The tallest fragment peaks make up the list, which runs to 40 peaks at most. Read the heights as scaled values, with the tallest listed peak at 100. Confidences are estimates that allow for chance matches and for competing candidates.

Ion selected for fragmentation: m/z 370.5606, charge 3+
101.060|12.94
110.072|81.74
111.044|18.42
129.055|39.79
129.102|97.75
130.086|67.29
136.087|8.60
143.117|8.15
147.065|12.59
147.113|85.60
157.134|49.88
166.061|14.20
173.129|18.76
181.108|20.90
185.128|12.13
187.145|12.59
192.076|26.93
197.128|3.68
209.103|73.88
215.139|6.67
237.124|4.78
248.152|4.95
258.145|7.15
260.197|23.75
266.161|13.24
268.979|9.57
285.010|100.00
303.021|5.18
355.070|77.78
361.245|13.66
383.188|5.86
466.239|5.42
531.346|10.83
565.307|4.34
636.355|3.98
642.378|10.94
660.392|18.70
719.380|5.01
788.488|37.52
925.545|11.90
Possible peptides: {"LAHKEGLTLK": 0.99}
PTMs: none | Molecular formula: C50H88N14O14 | Calculated monoisotopic mass: 1108.6604 Da | Precursor error: -0.4 ppm | Intensity explained: 64% | Bond coverage: 7 of 9 | Protein's organism: Bacillus subtilis | Precursor neutral mass: 1108.660 Da | Residues whose order the peaks leave open: L1-A2, G6-L7
Matched peaks: immonium H 110.072 | y1-H2O 129.102 | y1-NH3 130.086 | y1 147.113 | a2 157.134 | internal AH-CO 181.108 | b2 185.128 | internal LT-CO 187.145 | internal LT-H2O 197.128 | internal AH 209.103 | internal LT 215.139 | internal KE 258.145 | y2 260.197 | internal HK 266.161 | y3 361.245 | internal AHKE 466.239 | y5 531.346 | y6-H2O 642.378 | y6 660.392 | y7 788.488 | y8 925.545

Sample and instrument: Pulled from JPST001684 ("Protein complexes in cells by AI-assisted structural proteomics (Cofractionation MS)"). The biological source of the sample is Bacillus subtilis subsp. subtilis str. 168. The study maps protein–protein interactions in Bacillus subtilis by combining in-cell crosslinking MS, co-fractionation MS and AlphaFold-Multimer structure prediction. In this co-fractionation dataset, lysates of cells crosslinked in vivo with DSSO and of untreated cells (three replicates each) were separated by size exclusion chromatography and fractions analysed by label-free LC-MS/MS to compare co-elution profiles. Sample details: strain: 168. The protein sample was treated with trypsin for digestion. The instrument used was Q Exactive.